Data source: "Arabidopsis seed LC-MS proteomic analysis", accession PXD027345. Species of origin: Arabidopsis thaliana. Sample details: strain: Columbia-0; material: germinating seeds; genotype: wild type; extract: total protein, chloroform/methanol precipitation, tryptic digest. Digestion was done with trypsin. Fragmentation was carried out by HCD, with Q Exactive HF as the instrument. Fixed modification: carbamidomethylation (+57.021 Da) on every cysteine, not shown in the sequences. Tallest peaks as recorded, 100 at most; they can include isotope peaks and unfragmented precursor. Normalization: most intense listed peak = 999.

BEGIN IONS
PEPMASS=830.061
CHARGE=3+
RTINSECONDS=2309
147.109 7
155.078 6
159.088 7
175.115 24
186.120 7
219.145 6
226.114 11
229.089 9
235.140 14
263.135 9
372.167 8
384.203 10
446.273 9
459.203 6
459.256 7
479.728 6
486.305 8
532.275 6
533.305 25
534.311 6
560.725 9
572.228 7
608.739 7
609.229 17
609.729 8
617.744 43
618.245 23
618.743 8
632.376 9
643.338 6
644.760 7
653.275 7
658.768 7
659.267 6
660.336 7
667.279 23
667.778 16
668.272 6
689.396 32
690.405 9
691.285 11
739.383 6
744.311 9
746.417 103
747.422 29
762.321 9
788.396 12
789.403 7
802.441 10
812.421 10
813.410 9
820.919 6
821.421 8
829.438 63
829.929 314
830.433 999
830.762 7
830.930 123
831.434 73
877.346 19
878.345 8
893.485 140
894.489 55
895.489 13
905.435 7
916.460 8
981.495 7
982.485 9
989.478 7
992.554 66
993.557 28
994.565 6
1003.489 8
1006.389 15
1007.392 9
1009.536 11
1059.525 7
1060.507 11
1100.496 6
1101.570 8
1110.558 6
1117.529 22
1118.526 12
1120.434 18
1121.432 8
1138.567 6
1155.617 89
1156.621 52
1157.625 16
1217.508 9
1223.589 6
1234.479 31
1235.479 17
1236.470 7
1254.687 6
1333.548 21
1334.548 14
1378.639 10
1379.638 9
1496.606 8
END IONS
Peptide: SFHSMTADENNVYVFGGVSATVR
Assignment confidence: 0.99
Next best: -
Modifications: none | Formula: C108H162N30O36S | Calculated monoisotopic mass: 2487.1489 Da | Matched intensity: 35% | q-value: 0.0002 | Observed mass: 2487.161 Da | Stretches of unproven order: S1-H3, M5-T6, A20-R23
Fragment ions: 372.167 -> b(3) | 446.273 -> y(4) | 459.203 -> b(4) | 533.305 -> y(5) | 534.311 -> y(5)+i | 560.725 -> b(10)^2 | 572.228 -> b(5)-H2O | 608.739 -> b(11)-H2O^2 | 609.229 -> b(11)-NH3^2 | 609.729 -> b(11)-NH3^2+i | 617.744 -> b(11)^2 | 618.245 -> b(11)^2+i | 618.743 -> b(11)^2+2i | 632.376 -> y(6) | 658.768 -> b(12)-NH3^2 | 659.267 -> b(12)-NH3^2+i | 667.279 -> b(12)^2 | 667.778 -> b(12)^2+i | 689.396 -> y(7) | 690.405 -> y(7)+i | 691.285 -> b(6) | 744.311 -> b(7)-H2O | 746.417 -> y(8) | 747.422 -> y(8)+i | 762.321 -> b(7) | 877.346 -> b(8) | 878.345 -> b(8)+i | 893.485 -> y(9) | 894.489 -> y(9)+i | 895.489 -> y(9)+2i | 992.554 -> y(10) | 993.557 -> y(10)+i | 994.565 -> y(10)+2i | 1006.389 -> b(9) | 1007.392 -> b(9)+i | 1120.434 -> b(10) | 1121.432 -> b(10)+i | 1155.617 -> y(11) | 1156.621 -> y(11)+i | 1157.625 -> y(11)+2i | 1234.479 -> b(11) | 1235.479 -> b(11)+i | 1254.687 -> y(12) | 1333.548 -> b(12) | 1334.548 -> b(12)+i | 1496.606 -> b(13)